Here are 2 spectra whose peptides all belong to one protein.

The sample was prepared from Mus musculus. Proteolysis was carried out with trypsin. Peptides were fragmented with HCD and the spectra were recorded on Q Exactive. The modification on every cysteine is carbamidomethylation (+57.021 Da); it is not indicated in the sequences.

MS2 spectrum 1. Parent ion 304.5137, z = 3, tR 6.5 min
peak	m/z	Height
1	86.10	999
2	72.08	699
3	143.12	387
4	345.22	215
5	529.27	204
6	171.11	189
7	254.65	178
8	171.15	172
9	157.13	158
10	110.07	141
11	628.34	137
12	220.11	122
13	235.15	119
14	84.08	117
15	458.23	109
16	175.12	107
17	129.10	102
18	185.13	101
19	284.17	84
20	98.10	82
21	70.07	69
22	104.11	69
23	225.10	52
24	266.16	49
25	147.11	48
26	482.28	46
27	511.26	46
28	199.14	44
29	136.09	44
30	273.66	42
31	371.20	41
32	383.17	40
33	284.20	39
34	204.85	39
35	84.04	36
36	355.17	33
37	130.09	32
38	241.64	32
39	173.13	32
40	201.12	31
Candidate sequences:
#1 LAVVASSHK	firm
Matched peaks: 72.08: V immonium, 84.08: K-NH3 immonium, 86.10: L/I immonium, 110.07: H immonium, 129.10: y1-H2O, 130.09: y1-NH3, 143.12: internal AV-CO, 147.11: y1, 157.13: a2, 171.11: internal AV, 171.15: internal VV-CO, 185.13: b2, 199.14: internal VV, 225.10: internal SH, 266.16: y2-H2O, 284.17: y2, 284.20: b3, 371.20: y3, 383.17: internal ASSH, 458.23: y4, 511.26: y5-H2O, 529.27: y5, 628.34: y6

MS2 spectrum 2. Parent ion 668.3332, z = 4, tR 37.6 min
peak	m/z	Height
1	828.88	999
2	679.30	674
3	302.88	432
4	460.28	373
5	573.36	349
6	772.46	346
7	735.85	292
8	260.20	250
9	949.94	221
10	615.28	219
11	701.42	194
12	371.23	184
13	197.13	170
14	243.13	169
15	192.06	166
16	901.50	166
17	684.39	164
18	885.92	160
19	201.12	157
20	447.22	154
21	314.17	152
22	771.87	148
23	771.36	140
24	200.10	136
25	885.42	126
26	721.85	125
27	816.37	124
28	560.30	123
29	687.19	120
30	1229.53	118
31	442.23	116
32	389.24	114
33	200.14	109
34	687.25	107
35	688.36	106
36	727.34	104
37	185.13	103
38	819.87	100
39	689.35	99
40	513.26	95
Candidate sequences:
#1 KLEGDASDFHEQIADLQ(+0.98)AQIAELK	firm
Matched peaks: 185.13: internal IA, 200.10: internal AQ, 243.13: internal LE, 260.20: y2, 314.17: internal LQ(+0.98)A, 371.23: b3, 389.24: y3, 442.23: internal EQIA, 460.28: y4, 573.36: y5, 615.28: b11(2+), 679.30: b12(2+), 684.39: y6-NH3, 701.42: y6, 735.85: b13(2+), 771.36: b14(2+), 771.87: b14(2+) 13C, 772.46: y7, 816.37: b8, 819.87: b15-H2O(2+), 828.88: b15(2+), 885.42: b16(2+), 885.92: b16(2+) 13C, 901.50: y8, 949.94: b17(2+)

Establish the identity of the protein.
Myosin-11 (Myh11, O08638).